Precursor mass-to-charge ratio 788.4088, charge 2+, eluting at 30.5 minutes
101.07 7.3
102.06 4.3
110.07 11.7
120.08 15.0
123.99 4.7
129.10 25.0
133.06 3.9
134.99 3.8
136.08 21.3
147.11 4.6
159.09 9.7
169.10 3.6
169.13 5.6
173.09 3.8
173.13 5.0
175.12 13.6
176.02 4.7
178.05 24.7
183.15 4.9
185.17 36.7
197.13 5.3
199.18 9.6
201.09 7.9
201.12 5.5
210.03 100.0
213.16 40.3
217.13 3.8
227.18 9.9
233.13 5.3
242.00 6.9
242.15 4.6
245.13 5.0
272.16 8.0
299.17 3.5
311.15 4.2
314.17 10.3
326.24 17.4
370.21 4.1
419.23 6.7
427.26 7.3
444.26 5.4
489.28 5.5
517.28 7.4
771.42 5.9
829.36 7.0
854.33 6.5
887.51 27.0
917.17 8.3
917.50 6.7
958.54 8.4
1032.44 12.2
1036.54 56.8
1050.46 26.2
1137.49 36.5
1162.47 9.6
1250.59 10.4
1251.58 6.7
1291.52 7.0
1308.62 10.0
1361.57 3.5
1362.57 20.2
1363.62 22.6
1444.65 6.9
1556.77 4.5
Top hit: IVLISPVC(+57.02)TMEGEK
Assignment confidence: 90%
PTMs: carbamidomethylation on C8
Molecular formula: C68H118N16O22S2
Monoisotopic mass: 1574.8048 Da
Error: -1.1 ppm
Intensity explained: 25%
Organism: Acanthamoeba castellanii
Observed mass: 1574.803 Da
Residues the ladder does not order: I1-V2, P6-V7, C8-E13
Peak assignments: 213.16 -> b2 | 185.17 -> a2 | 1137.49 -> y10 | 1050.46 -> y9 | 129.10 -> y1-H2O | 326.24 -> b3 | 854.33 -> y7 | 147.11 -> y1 | 102.06 -> immonium E

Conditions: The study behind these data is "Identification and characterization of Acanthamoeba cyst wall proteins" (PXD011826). Sampled organism(s): Acanthamoeba castellanii str. Neff. Conditions of this sample: strain: Neff; material: purified mature cyst walls. The protein sample was treated with trypsin for digestion.